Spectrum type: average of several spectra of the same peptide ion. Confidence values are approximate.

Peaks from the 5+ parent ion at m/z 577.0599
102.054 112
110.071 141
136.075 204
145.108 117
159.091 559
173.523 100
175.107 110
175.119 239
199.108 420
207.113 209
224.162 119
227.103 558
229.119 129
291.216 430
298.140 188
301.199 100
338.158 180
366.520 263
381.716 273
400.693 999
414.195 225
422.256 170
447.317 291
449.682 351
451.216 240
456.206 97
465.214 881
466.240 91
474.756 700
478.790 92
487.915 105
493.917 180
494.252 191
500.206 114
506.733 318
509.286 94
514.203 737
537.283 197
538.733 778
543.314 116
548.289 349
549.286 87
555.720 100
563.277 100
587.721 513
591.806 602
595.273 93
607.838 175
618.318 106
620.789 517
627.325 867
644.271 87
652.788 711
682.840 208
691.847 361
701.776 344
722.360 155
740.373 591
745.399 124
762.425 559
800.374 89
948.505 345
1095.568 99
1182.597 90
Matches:
1. [iTRAQ4plex]-S[Phospho]NSRNDEM[Oxidation]LDPEASFWGEEK[iTRAQ4plex]R | 80%
2. [iTRAQ4plex]-SNS[Phospho]RNDEM[Oxidation]LDPEASFWGEEK[iTRAQ4plex]R | 15%
Positional isomers that this scan does not fully resolve.
Peak identities under the best match: y1 at 175.119, y2 at 447.317, y2 2+ at 224.162, y5 at 762.425, y5 2+ at 381.716, y6 at 948.505, y6 2+ at 474.756, y7 at 1095.568, y7 2+ at 548.289, y8 at 1182.597, y8 2+ at 591.806, y9 2+ at 627.325, y10 2+ at 691.847, y11 2+ at 740.373, y11 3+ at 493.917, b6 2+ at 449.682, b7 2+ at 514.203, b8 2+ at 587.721, b10 2+ at 701.776, y5-NH3 at 745.399, y6-NH3 2+ at 466.240, y9-H2O 2+ at 618.318, y10-H2O 2+ at 682.840, b6-H3PO4 at 800.374, b6-H3PO4 2+ at 400.693, b7-H3PO4 2+ at 465.214, b8-H3PO4 2+ at 538.733, b9-H3PO4 2+ at 595.273, b10-H3PO4 2+ at 652.788, int PE-CO at 199.108, int PE at 227.103, int LD at 229.119, int PEA at 298.140, imm. E at 102.054, imm. W at 159.091, whole tag at 145.108, y11 3+ isotope at 494.252

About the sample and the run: Organism(s): Plasmodium falciparum. Fragment ions were generated by HCD.